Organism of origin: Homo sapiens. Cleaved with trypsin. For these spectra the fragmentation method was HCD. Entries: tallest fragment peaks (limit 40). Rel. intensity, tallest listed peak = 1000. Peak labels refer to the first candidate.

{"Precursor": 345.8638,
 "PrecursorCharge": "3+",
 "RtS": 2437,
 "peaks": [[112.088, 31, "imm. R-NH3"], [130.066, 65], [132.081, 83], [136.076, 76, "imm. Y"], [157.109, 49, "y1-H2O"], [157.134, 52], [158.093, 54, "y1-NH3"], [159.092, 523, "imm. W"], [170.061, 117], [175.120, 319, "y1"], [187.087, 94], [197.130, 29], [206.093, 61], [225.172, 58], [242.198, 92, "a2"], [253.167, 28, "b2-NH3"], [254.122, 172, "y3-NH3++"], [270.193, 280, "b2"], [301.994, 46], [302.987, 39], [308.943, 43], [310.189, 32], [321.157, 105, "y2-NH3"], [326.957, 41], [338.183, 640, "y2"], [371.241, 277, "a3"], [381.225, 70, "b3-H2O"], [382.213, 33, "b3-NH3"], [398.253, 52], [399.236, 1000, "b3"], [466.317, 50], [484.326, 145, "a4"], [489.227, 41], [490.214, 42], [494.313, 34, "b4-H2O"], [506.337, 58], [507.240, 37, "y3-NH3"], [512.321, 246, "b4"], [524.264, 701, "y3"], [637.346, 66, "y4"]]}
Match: RLQ[Deamidated]IWYR - 0.99
PTMs: deamidation on Q3
Formula: C49H74N14O11
Matched intensity: 83%
Cleavages seen: 5 of 6
Measured neutral mass: 1034.570 Da